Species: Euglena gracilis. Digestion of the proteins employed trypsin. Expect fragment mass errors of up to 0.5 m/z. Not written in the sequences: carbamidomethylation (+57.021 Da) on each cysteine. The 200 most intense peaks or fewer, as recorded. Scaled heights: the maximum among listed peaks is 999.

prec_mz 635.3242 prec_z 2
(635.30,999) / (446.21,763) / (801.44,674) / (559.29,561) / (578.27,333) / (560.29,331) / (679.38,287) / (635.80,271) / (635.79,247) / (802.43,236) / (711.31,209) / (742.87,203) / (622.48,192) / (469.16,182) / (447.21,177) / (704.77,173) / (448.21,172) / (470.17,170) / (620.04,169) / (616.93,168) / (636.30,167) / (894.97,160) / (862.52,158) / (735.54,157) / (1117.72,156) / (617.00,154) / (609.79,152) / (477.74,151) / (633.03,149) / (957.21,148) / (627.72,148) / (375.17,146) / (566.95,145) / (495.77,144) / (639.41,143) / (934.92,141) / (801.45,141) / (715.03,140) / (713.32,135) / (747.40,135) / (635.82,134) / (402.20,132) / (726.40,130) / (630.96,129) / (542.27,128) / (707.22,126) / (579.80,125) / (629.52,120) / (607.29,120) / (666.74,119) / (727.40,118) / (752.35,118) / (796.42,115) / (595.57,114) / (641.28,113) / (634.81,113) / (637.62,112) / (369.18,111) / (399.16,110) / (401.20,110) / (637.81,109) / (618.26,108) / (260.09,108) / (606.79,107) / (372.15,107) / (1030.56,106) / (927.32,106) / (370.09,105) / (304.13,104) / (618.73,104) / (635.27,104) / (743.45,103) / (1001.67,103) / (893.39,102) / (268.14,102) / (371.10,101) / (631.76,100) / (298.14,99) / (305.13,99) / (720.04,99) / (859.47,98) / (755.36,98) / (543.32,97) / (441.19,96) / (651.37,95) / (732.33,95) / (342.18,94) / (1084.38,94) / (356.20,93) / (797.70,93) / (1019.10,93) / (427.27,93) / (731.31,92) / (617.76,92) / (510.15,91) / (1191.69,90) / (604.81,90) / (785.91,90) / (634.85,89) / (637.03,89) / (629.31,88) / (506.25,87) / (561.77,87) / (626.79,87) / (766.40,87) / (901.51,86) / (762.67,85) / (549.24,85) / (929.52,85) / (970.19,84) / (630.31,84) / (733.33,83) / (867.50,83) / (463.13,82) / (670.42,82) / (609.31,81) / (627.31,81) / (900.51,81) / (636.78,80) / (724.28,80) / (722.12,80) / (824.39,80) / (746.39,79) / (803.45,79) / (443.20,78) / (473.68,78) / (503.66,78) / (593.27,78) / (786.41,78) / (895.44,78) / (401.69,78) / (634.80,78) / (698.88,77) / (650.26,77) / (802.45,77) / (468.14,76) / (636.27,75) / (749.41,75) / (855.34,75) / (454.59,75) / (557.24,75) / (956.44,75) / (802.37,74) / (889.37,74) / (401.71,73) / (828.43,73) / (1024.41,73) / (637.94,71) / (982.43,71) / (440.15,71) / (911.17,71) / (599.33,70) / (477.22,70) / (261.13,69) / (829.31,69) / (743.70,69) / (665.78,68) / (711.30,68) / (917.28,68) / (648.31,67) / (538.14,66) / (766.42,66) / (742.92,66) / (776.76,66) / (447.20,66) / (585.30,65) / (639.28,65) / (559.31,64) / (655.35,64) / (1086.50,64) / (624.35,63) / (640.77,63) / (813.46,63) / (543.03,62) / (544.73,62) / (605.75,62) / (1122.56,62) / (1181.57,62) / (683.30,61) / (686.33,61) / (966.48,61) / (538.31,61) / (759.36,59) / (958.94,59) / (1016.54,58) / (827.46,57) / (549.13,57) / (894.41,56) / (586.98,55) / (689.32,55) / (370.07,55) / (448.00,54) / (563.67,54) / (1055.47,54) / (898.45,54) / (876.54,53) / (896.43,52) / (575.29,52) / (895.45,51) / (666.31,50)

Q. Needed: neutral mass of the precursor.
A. The neutral mass is 1268.634 Da, from (m/z − 1.00728) × 2.

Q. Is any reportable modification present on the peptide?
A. Yes: cyclisation to pyroglutamate on the N-terminus and a diglycine remnant of ubiquitin on K5.

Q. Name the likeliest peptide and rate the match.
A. (pyro)-QEEVK(gg)IAAER
Chance of being right: 0.99

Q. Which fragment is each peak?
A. 304.13 y2 | 370.09 b3 | 375.17 y3 | 441.19 a4 | 446.21 y4 | 447.20 y4 iso1 | 469.16 b4 | 559.29 y5 | 711.31 b5 | 801.44 y6 | 824.39 b6 | 895.44 b7 | 900.51 y7 | 966.48 b8

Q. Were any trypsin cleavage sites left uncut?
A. No site was missed.

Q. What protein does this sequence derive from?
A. Paraflagellar rod protein PR40 (O81156), residues 295 to 304; number of other genes with the same peptide: 1.

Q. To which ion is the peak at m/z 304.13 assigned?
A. m/z 304.13 corresponds to y2, i.e. the last 2 residues (ER), charge 1+.